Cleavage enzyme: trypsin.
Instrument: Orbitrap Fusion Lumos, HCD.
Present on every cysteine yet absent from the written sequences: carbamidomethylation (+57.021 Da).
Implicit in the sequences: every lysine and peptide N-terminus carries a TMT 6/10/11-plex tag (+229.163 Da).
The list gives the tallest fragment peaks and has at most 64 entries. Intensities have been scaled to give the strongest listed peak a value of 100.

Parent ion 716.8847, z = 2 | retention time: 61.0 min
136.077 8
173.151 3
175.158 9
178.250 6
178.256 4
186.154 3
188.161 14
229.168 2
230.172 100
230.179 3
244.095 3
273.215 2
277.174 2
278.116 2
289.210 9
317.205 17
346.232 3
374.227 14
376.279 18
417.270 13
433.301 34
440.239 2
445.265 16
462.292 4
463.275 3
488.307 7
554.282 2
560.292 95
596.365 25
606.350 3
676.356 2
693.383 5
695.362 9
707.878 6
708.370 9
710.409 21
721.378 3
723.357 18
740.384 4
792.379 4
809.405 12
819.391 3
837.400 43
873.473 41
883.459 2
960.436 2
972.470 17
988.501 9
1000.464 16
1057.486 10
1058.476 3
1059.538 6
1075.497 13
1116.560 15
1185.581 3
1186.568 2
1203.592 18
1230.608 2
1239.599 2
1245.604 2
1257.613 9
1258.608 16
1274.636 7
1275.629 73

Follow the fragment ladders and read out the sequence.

For precursor m/z 716.8847 and charge 2+: neutral mass 1431.755 Da.

The y series is read from the C-terminus and starts from water plus a proton (19.018):
y1 376.279: +357.261 = K(+229.16)
y2 433.301: +57.022 = G
y3 596.365: +163.064 = Y
y4 710.409: +114.044 = N
y5 873.473: +163.064 = Y
y6 988.501: +115.028 = D
y7 1059.538: +71.037 = A
y8 1116.560: +57.022 = G
Last y ion to MH+: 316.20 = S with the terminal +229.16

b ladder, starting at 1.007 for a proton, read from the N-terminus:
b1 317.205: +316.198 = S with the terminal +229.16
b2 374.227: +57.022 = G
b3 445.265: +71.038 = A
b4 560.292: +115.027 = D
b5 723.357: +163.065 = Y
b6 837.400: +114.043 = N
b7 1000.464: +163.064 = Y
b8 1057.486: +57.022 = G
From the last b ion to the whole peptide (MH+ - H2O): 357.27 = K(+229.16)

For the matched peptide, SGADYNYGK, the calculated mass is 1431.740 Da.

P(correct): 0.99
Peak labels:
230.172: intact tag
560.292: b4
837.400: b6
873.473: y5
433.301: y2
596.365: y3
710.409: y4
723.357: b5
376.279: y1
317.205: b1
972.470: a7
1000.464: b7
445.265: b3
1116.560: y8
374.227: b2
417.270: a3
809.405: a6
1057.486: b8
988.501: y6
695.362: a5
289.210: a1
708.370: precursor-NH3++
136.077: immonium Y
707.878: precursor-H2O++
1059.538: y7
693.383: y4-NH3
244.095: internal-GAD
819.391: b6-H2O
346.232: a2
278.116: internal-YN